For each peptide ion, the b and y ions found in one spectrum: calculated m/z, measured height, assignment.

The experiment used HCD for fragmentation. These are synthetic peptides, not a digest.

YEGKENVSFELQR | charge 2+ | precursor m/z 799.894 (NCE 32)
175.119 -> 140 [y1]
293.113 -> 202 [b2]
303.178 -> 85 [y2]
350.135 -> 70 [b3]
416.262 -> 158 [y3]
478.230 -> 68 [b4]
545.304 -> 127 [y4]
607.272 -> 182 [b5]
625.330 -> 148 [y10++]
653.841 -> 401 [y11++]
692.373 -> 197 [y5]
718.362 -> 107 [y12++]
721.315 -> 79 [b6]
779.405 -> 1000 [y6]
820.384 -> 99 [b7]
878.473 -> 292 [y7]
907.416 -> 15 [b8]
992.516 -> 604 [y8]
1121.559 -> 818 [y9]
1183.527 -> 15 [b10]
1249.654 -> 45 [y10]
1306.675 -> 248 [y11]
1424.669 -> 7 [b12]
1435.718 -> 22 [y12]

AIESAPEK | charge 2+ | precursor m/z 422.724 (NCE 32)
147.113 -> 684 [y1]
185.128 -> 363 [b2]
373.208 -> 777 [y3]
531.277 -> 362 [y5]
660.320 -> 1000 [y6]

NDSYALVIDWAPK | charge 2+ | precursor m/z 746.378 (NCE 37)
147.113 -> 171 [y1]
230.077 -> 822 [b2]
244.166 -> 1000 [y2]
315.203 -> 308 [y3]
317.109 -> 271 [b3]
480.173 -> 25 [b4]
501.282 -> 271 [y4]
551.210 -> 58 [b5]
616.309 -> 162 [y5]
664.294 -> 24 [b6]
729.393 -> 205 [y6]
828.461 -> 198 [y7]
941.545 -> 166 [y8]
1012.583 -> 158 [y9]
1175.646 -> 56 [y10]
1262.678 -> 14 [y11]

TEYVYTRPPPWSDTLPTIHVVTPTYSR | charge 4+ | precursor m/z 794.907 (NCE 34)
175.119 -> 111 [y1]
231.098 -> 1000 [b2]
312.161 -> 36 [y5++]
394.161 -> 389 [b3]
457.224 -> 37 [b7++]
493.229 -> 44 [b4]
530.283 -> 277 [y9++]
623.315 -> 252 [y5]
637.349 -> 31 [y11++]
658.342 -> 38 [y17+++]
685.875 -> 442 [y12++]
723.044 -> 55 [y19+++]
724.362 -> 269 [y6]
755.395 -> 33 [y20+++]
823.431 -> 648 [y7]
841.111 -> 57 [y22+++]
850.454 -> 47 [y15++]
884.455 -> 41 [b23+++]
893.970 -> 43 [y16++]
895.466 -> 212 [y23+++]
913.441 -> 108 [b7]
922.499 -> 484 [y8]
928.489 -> 114 [y24+++]
982.843 -> 101 [y25+++]
1035.536 -> 51 [y18++]
1059.558 -> 330 [y9]
1132.589 -> 67 [y20++]
1370.743 -> 234 [y12]

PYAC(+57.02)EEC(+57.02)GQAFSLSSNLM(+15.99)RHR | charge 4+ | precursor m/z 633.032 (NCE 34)
175.119 -> 372 [y1]
261.123 -> 188 [b2]
312.178 -> 111 [y2]
332.160 -> 261 [b3]
455.235 -> 18 [y11+++]
465.240 -> 38 [y7++]
492.191 -> 421 [b4]
508.756 -> 321 [y8++]
565.298 -> 274 [y9++]
608.814 -> 966 [y10++]
615.314 -> 56 [y4]
621.234 -> 410 [b5]
682.349 -> 1000 [y11++]
717.867 -> 891 [y12++]
728.398 -> 21 [y5]
750.276 -> 428 [b6]
781.896 -> 111 [y13++]
810.407 -> 234 [y14++]
890.422 -> 91 [y15++]
910.307 -> 159 [b7]
929.473 -> 17 [y7]
967.328 -> 39 [b8]
1095.387 -> 73 [b9]
1166.424 -> 50 [b10]

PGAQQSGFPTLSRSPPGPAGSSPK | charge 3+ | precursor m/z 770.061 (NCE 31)
147.113 -> 138 [y1]
155.081 -> 417 [b2]
226.119 -> 484 [b3]
244.166 -> 882 [y2]
331.198 -> 245 [y3]
354.177 -> 620 [b4]
418.230 -> 44 [y4]
447.738 -> 57 [y10++]
475.251 -> 123 [y5]
482.236 -> 247 [b5]
546.288 -> 36 [y6]
569.268 -> 94 [b6]
612.820 -> 68 [y13++]
626.289 -> 67 [b7]
643.341 -> 96 [y7]
664.341 -> 112 [b13++]
669.362 -> 91 [y14++]
700.362 -> 68 [y8]
707.857 -> 84 [b14++]
719.886 -> 69 [y15++]
768.412 -> 1000 [y16++]
773.358 -> 169 [b8]
797.415 -> 131 [y9]
833.421 -> 87 [b17++]
841.947 -> 149 [y17++]
870.457 -> 604 [y18++]
894.468 -> 274 [y10]
913.973 -> 965 [y19++]
917.466 -> 65 [b19++]
945.977 -> 39 [b20++]
978.003 -> 574 [y20++]
981.500 -> 141 [y11]
1033.009 -> 122 [b22++]
1042.032 -> 154 [y21++]
1077.551 -> 132 [y22++]
1106.061 -> 232 [y23++]
1224.633 -> 40 [y13]
1535.818 -> 69 [y16]

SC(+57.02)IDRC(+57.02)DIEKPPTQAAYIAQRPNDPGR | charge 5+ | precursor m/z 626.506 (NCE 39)
175.119 -> 136 [y1]
232.140 -> 8 [y2]
248.070 -> 113 [b2]
271.144 -> 6 [y7+++]
316.645 -> 2 [b5++]
329.193 -> 1000 [y3]
361.154 -> 8 [b3]
406.212 -> 13 [y7++]
444.220 -> 4 [y4]
454.173 -> 9 [b7++]
470.241 -> 9 [y8++]
505.760 -> 51 [y9++]
558.263 -> 3 [y5]
562.302 -> 36 [y10++]
585.636 -> 6 [y16+++]
617.987 -> 25 [y17+++]
632.282 -> 8 [b5]
643.834 -> 37 [y11++]
655.316 -> 35 [y6]
679.352 -> 26 [y12++]
687.811 -> 7 [b11++]
714.871 -> 21 [y13++]
773.368 -> 13 [b20+++]
778.900 -> 12 [y14++]
786.861 -> 5 [b13++]
792.313 -> 2 [b6]
829.424 -> 12 [y15++]
850.890 -> 5 [b14++]
877.950 -> 24 [y16++]
907.340 -> 35 [b7]
921.927 -> 5 [b16++]
923.456 -> 3 [y24+++]
926.477 -> 13 [y17++]
1020.424 -> 9 [b8]
1149.466 -> 20 [b9]
1277.561 -> 14 [b10]

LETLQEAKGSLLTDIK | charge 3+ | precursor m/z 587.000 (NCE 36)
147.113 -> 669 [y1]
243.134 -> 772 [b2]
260.197 -> 1000 [y2]
344.182 -> 184 [b3]
375.224 -> 162 [y3]
476.271 -> 253 [y4]
523.316 -> 36 [y10++]
589.356 -> 177 [y5]
651.867 -> 58 [y12++]
702.440 -> 106 [y6]
708.409 -> 187 [y13++]
758.933 -> 412 [y14++]
789.472 -> 92 [y7]
823.454 -> 138 [y15++]
846.493 -> 709 [y8]
1045.625 -> 338 [y10]
1174.668 -> 260 [y11]
1302.726 -> 46 [y12]

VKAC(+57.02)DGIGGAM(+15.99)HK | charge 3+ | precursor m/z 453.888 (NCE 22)
147.113 -> 127 [y1]
228.171 -> 116 [b2]
280.136 -> 118 [y5++]
308.647 -> 867 [y6++]
372.689 -> 90 [b7++]
393.700 -> 156 [y8++]
431.207 -> 98 [y3]
451.213 -> 133 [y9++]
502.244 -> 165 [y4]
559.266 -> 286 [y5]
566.747 -> 868 [y11++]
616.287 -> 1000 [y6]
630.795 -> 281 [y12++]
631.287 -> 678 [b6]
744.371 -> 230 [b7]